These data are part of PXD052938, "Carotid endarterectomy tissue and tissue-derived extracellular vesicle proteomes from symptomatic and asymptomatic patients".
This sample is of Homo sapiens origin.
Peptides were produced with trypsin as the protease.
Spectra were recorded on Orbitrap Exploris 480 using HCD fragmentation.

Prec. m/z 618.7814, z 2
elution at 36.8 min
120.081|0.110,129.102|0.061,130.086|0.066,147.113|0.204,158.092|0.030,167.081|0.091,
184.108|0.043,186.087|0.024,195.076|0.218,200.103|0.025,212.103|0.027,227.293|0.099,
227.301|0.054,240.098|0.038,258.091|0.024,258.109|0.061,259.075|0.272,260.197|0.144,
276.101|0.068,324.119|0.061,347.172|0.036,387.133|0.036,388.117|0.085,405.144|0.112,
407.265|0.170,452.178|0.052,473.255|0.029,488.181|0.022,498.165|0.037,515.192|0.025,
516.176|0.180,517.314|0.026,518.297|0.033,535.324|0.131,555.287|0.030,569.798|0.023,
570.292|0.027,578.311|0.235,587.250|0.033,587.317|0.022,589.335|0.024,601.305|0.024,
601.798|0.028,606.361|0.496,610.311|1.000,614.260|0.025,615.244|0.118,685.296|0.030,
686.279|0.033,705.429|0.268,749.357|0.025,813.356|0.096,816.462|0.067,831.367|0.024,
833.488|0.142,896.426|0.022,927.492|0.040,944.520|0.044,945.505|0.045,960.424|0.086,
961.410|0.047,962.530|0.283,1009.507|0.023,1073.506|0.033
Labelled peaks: no assignments
First choice: none found
Observed mass: 1235.548 Da